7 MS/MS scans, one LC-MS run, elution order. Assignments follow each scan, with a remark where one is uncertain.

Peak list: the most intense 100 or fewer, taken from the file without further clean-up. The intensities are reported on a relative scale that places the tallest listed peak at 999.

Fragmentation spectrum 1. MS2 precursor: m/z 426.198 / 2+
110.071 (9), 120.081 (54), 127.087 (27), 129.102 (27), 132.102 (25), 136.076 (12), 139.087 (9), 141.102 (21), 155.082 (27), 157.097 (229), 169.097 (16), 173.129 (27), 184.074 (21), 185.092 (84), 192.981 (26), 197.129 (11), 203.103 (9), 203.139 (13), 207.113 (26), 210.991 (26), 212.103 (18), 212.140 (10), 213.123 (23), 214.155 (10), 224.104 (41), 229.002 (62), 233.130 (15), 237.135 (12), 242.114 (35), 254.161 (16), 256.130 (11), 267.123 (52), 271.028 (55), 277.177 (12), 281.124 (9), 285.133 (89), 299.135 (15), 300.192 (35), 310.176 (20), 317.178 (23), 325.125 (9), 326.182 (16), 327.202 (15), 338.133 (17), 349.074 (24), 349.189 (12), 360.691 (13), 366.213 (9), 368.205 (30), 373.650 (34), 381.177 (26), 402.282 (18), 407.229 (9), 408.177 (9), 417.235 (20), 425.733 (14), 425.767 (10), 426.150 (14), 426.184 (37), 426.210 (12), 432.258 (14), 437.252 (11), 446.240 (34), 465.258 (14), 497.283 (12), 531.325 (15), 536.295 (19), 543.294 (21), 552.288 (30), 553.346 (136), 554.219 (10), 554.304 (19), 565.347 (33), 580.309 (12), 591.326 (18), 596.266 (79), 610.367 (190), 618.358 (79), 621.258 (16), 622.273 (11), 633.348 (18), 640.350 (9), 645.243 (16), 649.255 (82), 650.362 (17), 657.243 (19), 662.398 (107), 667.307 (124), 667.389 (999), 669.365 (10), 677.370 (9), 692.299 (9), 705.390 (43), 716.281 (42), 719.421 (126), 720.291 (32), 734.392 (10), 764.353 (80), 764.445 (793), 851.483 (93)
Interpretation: no reliable match

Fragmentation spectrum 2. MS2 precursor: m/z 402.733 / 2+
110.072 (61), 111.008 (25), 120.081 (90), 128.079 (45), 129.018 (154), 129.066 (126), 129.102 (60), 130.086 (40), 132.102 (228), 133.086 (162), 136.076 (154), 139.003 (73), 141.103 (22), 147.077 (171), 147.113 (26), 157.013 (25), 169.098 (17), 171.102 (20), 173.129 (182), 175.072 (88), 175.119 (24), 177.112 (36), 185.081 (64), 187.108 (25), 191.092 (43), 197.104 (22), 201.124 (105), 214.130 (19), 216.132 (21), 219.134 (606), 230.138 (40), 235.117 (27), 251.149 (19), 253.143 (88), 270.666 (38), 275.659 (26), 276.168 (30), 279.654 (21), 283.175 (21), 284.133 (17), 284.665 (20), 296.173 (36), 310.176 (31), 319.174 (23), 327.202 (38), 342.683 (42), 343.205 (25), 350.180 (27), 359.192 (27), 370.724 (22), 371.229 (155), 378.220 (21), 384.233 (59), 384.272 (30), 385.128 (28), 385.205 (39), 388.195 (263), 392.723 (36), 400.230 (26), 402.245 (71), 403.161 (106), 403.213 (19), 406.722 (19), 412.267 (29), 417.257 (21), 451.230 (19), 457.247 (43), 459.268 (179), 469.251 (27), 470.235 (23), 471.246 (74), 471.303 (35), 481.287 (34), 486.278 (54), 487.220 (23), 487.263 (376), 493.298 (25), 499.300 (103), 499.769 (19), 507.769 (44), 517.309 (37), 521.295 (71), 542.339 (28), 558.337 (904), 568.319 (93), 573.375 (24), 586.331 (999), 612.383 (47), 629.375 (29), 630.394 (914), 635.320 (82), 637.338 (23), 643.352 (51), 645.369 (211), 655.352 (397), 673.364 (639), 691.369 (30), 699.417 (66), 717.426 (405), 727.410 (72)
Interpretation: SSGRVVSL - confident
Cleavages seen: 7 of 7
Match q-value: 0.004
Residues the ladder does not order: none
Ion assignments: 132.102 [y1], 147.077 [a2], 169.098 [internal VS-H2O], 175.072 [b2], 187.108 [internal VS], 201.124 [y2-H2O], 214.130 [internal GR], 219.134 [y2], 284.665 [b6-H2O++], 388.195 [b4], 400.230 [internal SGRV], 412.267 [internal GRVV], 459.268 [a5], 469.251 [b5-H2O], 470.235 [b5-NH3], 487.263 [b5], 558.337 [a6], 568.319 [b6-H2O], 573.375 [y5], 586.331 [b6], 612.383 [y6-H2O], 630.394 [y6], 645.369 [a7], 655.352 [b7-H2O], 673.364 [b7], 699.417 [y7-H2O], 717.426 [y7]

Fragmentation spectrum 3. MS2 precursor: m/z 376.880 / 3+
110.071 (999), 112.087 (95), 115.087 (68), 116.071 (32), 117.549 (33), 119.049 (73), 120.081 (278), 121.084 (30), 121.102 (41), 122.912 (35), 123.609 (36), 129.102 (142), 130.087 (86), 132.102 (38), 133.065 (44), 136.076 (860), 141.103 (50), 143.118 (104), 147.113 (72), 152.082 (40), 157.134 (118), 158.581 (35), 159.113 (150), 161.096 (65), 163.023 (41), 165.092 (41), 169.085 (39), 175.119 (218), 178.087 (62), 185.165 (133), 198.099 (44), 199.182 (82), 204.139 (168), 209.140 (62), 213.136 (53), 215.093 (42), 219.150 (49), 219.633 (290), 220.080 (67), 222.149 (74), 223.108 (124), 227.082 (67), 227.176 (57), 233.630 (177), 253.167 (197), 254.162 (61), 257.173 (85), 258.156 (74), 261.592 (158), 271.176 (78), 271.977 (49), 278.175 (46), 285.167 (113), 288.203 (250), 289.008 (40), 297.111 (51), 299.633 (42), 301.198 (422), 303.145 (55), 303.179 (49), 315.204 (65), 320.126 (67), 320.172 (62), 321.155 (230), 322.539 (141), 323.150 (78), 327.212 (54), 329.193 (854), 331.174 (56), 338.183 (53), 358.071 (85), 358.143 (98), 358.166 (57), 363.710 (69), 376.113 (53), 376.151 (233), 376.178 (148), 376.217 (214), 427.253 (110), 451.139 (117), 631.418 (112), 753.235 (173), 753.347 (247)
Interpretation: not identified

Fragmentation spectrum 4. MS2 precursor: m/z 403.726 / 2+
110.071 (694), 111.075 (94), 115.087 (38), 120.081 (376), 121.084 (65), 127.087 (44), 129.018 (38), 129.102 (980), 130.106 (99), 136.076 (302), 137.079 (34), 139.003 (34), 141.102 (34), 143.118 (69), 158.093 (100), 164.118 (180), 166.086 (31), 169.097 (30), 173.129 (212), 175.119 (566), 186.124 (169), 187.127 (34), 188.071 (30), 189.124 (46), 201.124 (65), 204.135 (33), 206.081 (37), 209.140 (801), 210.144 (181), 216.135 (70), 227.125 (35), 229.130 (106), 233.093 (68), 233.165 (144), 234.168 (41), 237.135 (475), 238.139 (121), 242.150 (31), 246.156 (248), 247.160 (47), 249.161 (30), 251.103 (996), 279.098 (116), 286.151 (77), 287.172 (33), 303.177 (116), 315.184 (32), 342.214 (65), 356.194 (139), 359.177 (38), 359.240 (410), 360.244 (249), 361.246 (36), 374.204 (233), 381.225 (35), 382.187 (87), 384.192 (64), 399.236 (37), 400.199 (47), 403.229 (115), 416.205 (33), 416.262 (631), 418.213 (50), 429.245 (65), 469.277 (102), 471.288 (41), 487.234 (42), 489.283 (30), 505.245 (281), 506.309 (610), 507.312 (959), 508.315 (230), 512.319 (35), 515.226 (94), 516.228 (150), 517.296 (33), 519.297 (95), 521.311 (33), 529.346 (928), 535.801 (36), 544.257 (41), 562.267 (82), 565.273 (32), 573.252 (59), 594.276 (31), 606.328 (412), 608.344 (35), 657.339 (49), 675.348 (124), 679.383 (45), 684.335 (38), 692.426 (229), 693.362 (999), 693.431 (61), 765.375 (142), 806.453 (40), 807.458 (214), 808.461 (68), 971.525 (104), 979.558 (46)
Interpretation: ISSKAMGI - fairly confident
Cleavages seen: 5 of 7
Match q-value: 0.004
Residues the ladder does not order: K4-M6
Ion assignments: 173.129 [a2], 189.124 [y2], 201.124 [b2], 469.277 [b5-H2O], 519.297 [y5], 606.328 [y6], 657.339 [b7-H2O], 675.348 [b7], 693.362 [y7]
Likely also present: HVYDGKFLAR/3 at m/z 402.55, with 175.119 [y1], 237.135 [b2], 246.156 [y2], 359.240 [y3], 400.199 [b3], 506.309 [y4], 515.226 [b4], 806.453 [y7]

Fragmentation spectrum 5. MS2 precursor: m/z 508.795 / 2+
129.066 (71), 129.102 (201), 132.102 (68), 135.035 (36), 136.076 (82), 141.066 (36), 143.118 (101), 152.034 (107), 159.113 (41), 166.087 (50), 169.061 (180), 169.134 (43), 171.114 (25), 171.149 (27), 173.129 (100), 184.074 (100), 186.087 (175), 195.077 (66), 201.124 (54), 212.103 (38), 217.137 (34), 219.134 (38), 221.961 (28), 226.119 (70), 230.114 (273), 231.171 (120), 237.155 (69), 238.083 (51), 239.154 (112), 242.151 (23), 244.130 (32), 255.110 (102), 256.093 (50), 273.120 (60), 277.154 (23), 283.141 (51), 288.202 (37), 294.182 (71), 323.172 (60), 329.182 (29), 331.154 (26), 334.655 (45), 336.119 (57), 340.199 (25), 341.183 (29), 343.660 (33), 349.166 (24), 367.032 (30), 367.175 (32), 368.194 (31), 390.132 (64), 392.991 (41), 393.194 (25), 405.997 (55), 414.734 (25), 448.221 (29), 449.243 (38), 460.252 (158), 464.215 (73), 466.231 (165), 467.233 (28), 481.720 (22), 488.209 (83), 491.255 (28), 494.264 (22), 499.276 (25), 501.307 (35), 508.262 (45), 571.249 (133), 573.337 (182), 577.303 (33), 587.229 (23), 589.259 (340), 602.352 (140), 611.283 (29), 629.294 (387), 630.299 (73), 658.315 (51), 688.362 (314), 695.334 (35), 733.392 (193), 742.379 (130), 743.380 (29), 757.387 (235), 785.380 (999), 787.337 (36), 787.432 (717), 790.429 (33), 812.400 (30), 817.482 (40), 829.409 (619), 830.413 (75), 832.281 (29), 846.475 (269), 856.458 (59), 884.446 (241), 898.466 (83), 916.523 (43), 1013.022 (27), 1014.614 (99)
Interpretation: none found
A peptide near this m/z would explain some peaks: GQSIYGDKF/2 at m/z 507.75, with 166.087 [y1], 186.087 [b2], 273.120 [b3], 294.182 [y2], 466.231 [y4], 629.294 [y5], 742.379 [y6], 829.409 [y7]

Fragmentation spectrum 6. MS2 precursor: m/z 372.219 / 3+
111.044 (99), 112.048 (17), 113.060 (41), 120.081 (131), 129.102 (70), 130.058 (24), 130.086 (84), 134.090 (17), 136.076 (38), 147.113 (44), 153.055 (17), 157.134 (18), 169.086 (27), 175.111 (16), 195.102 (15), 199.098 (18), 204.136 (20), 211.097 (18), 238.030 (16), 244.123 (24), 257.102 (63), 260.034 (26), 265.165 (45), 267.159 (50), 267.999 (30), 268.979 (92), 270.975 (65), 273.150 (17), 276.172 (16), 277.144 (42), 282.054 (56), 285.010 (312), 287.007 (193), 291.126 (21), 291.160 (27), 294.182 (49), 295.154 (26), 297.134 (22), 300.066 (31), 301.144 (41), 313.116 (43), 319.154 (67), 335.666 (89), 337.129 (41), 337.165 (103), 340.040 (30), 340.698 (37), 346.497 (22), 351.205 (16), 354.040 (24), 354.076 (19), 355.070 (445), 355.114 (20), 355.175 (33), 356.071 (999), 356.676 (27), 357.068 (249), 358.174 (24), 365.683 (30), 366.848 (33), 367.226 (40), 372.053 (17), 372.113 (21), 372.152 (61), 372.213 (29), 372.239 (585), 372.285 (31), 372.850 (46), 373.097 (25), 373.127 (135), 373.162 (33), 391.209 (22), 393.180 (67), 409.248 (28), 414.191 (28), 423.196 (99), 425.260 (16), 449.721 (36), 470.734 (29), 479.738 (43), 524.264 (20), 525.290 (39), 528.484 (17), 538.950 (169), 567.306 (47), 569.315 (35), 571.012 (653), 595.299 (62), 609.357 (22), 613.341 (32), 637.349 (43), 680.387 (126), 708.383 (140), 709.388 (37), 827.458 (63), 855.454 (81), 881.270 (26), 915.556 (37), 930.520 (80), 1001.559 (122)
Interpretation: LAYRGFIFK - fairly confident
Cleavages seen: 5 of 8
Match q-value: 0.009
Residues the ladder does not order: Y3-F6
Ion assignments: 120.081 [imm. F], 129.102 [y1-H2O], 130.086 [y1-NH3], 136.076 [imm. Y], 147.113 [y1], 157.134 [a2], 204.136 [y3++], 276.172 [y2-H2O], 294.182 [y2], 680.387 [a6], 708.383 [b6], 709.388 [b6 isotope], 930.520 [y7], 1001.559 [y8]

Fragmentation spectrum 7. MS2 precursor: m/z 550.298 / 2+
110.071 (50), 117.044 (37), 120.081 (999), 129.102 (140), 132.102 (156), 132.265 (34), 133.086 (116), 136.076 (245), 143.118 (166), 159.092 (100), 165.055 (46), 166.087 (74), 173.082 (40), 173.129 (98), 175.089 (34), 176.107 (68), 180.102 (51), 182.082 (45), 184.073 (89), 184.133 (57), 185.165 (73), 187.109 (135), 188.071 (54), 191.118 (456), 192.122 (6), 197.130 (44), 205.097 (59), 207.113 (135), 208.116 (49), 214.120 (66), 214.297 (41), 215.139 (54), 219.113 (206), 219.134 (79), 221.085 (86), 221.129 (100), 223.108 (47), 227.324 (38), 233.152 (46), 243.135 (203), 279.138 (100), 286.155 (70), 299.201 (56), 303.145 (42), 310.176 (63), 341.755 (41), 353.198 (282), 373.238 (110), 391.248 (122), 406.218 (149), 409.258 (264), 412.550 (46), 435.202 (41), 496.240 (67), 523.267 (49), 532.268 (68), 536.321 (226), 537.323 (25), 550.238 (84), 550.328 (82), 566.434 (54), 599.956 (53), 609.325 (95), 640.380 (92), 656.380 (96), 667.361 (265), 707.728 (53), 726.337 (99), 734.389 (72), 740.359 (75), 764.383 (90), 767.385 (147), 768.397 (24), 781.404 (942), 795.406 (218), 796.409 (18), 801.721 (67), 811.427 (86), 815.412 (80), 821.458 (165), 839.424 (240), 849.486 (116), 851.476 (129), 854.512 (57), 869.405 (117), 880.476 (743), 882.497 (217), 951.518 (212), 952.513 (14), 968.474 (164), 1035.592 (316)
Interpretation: no confident match

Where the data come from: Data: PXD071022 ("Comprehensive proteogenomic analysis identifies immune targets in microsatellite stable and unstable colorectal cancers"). Organism of origin: Homo sapiens. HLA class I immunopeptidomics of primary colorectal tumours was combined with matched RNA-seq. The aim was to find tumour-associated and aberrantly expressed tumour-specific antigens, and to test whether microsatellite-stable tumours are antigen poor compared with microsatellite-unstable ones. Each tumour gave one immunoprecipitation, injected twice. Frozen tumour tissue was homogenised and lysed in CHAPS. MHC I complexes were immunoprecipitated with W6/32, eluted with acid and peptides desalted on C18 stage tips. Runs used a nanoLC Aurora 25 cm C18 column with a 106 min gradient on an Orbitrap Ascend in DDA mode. The sample: material: primary tumor tissue (colon); clinical group: gastrointestinal stromal tumor; extract: HLA class I peptides (W6/32 immunoprecipitation). Data were acquired on peptides that had not been treated with a protease. Instrument of acquisition: Orbitrap Ascend.